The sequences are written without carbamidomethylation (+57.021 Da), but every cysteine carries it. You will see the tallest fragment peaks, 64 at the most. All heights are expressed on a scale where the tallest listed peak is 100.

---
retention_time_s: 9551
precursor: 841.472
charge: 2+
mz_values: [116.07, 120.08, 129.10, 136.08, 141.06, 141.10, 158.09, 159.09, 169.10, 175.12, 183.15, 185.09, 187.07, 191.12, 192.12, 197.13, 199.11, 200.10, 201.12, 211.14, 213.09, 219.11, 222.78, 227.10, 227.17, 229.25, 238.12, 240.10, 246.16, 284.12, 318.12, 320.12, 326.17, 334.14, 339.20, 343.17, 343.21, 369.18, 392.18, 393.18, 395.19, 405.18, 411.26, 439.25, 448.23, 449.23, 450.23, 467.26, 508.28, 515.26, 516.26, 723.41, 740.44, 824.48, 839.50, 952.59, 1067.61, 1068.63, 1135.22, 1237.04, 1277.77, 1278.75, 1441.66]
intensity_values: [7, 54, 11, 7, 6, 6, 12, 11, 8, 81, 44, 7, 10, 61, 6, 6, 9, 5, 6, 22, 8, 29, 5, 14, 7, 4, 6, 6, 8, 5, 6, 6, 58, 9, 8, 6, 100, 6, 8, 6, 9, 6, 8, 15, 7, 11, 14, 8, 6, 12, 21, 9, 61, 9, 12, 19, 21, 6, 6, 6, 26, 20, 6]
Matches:
1. AFADPIDLVPLQQVR (99%)
Formula: C77H124N20O22 | Calculated mass: 1680.9199 Da | Intensity explained: 50% | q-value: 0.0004 | Measured neutral mass: 1680.929 Da | Order not fixed by the main ion series: A1-F2, A3-D4, P5-I6, P10-V14
Explained peaks:
ion	m/z
immonium F	120.08
y1-NH3	158.09
y1	175.12
a2	191.12
a2 iso1	192.12
b2	219.11
internal-ADP	284.12
internal-DPI	326.17
internal-FAD	334.14
internal-PLQ	339.20
b4	405.18
internal-PIDL	439.25
internal-PLQQ	467.26
y6-NH3	723.41
y6	740.44
y7	839.50
y8	952.59
y9	1067.61
y11	1277.77

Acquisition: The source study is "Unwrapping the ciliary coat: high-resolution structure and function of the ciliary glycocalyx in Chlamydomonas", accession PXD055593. The sample analysed here came from Chlamydomonas reinhardtii. Conditions of this sample: strain: M32; genotype: wild type; material: isolated cilia. Proteolysis was carried out with trypsin. Instrument: Q Exactive HF, HCD.